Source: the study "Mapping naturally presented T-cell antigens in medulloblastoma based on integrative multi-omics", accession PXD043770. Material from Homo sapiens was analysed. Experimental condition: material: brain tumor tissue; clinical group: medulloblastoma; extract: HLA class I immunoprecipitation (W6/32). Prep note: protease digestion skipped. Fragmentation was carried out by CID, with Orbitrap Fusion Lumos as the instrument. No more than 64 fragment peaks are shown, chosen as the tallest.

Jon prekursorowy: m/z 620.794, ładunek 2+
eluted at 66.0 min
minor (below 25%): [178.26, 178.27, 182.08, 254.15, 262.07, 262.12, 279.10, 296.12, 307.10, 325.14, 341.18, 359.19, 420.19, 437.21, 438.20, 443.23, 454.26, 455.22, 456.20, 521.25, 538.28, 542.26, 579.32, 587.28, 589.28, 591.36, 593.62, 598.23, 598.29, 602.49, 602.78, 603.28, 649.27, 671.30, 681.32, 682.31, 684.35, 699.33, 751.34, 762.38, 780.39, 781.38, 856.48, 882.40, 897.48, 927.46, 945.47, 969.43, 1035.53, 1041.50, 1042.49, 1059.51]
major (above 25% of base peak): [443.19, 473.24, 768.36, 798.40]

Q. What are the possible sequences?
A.
* GTLSNPEVFNY, 99%

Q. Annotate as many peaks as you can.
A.
182.08,y1
296.12,y2
443.19,y3
542.26,y4
671.30,y5
768.36,y6
882.40,y7
969.43,y8
359.19,b4
473.24,b5
699.33,b7
798.40,b8
945.47,b9
1059.51,b10
279.10,y2-NH3
751.34,y6-NH3
254.15,b3-H2O
341.18,b4-H2O
455.22,b5-H2O
681.32,b7-H2O
682.31,b7-NH3
780.39,b8-H2O
927.46,b9-H2O
1041.50,b10-H2O
1042.49,b10-NH3
262.12,FN internal
587.28,PEVFN internal

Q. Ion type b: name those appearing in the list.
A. b4, b5, b7, b8, b9 and b10.

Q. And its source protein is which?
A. Ribosyldihydronicotinamide dehydrogenase [quinone] (NQO2, P16083), residues 58 to 68.

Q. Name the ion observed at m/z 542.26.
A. Peak m/z 542.26 -> y4: the last 4 residues (VFNY), charge 1+.

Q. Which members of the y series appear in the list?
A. y1, y2, y3, y4, y5, y6, y7 and y8.